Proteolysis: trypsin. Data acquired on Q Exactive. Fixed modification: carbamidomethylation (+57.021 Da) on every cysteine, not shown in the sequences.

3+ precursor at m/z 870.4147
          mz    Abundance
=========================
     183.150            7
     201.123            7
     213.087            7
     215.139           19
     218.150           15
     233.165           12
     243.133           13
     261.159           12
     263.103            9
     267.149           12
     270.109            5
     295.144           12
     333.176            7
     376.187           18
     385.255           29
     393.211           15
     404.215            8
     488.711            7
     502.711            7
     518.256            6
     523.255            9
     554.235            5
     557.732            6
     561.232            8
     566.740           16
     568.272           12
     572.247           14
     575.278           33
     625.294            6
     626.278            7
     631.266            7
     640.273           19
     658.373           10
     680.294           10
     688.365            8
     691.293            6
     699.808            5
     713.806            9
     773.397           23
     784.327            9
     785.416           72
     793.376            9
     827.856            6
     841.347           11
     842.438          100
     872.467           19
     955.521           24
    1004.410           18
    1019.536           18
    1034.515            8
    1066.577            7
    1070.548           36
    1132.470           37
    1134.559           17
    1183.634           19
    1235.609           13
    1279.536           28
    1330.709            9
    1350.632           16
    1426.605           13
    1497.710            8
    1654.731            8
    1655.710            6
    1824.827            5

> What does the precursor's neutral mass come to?
2608.222 Da, where the mass equals 3 times (m/z − 1.00728).

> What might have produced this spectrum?
* FEHGTPDGYQFFLDLGPLGNADAK, 99%

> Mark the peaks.
y2-NH3 201.12; PD internal 213.09; y2 218.15; FL-CO internal 233.17; FL internal 261.16; FF-CO internal 267.15; PDG internal 270.11; FF internal 295.14; y3 333.18; FLD internal 376.19; y8++ 393.21; y4 404.22; b9++ 502.71; y5 518.26; FFLD internal 523.26; b5-H2O 554.24; b10-H2O++ 557.73; PDGYQ internal 561.23; b10++ 566.74; PLGNAD internal 568.27; b5 572.25; y6 575.28; b11-H2O++ 631.27; b11++ 640.27; y7 688.37; b12++ 713.81; b7 784.33; y8 785.42; b14++ 827.86; b8 841.35; y9 842.44; y10 955.52; b9 1004.41; y11 1070.55; b10 1132.47; y12 1183.63; b11 1279.54; y13 1330.71; b12 1426.61; b14 1654.73; b16 1824.83

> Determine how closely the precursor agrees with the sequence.
Error -0.4 ppm vs. calculated m/z 870.4151.

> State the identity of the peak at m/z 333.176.
The ion observed at m/z 333.176 is y3. It represents the last 3 residues (DAK), charge 1+.